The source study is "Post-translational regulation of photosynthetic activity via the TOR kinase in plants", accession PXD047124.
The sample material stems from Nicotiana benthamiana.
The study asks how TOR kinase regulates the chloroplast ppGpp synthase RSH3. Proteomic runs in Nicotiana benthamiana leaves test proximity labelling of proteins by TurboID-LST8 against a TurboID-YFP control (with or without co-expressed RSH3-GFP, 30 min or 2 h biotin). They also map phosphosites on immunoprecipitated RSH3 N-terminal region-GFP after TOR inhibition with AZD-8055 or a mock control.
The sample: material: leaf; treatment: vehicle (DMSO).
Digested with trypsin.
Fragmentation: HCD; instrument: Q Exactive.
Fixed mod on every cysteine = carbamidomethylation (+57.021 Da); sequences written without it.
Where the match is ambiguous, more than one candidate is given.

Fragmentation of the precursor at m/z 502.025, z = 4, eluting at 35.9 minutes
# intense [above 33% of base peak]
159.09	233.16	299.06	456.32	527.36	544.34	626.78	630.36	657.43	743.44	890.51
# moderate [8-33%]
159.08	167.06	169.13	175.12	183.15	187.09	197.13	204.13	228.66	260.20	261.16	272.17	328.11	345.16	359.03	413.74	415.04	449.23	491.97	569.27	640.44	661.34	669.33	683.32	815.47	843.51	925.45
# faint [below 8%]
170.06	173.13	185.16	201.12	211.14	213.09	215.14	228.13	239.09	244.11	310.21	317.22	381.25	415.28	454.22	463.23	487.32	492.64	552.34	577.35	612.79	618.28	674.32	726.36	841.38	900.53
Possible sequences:
1) RGGFKDTYPDDLLAPVLK, probability 90%
Modifications: none; Share of listed intensity explained: 25%; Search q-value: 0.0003; Neutral mass: 2004.071 Da
Peak annotations:
ion	m/z
y4	456.32
b11 2+	626.78
y5	527.36
y6	640.44
internal PDD	328.11
y2	260.20
b8	925.45
b10 2+	569.27
b6	661.34
b12 2+	683.32
y4 2+	228.66
internal PVL	310.21
b12-H2O 2+	674.32
b8 2+	463.23
b8-H2O 2+	454.22
internal LAPV	381.25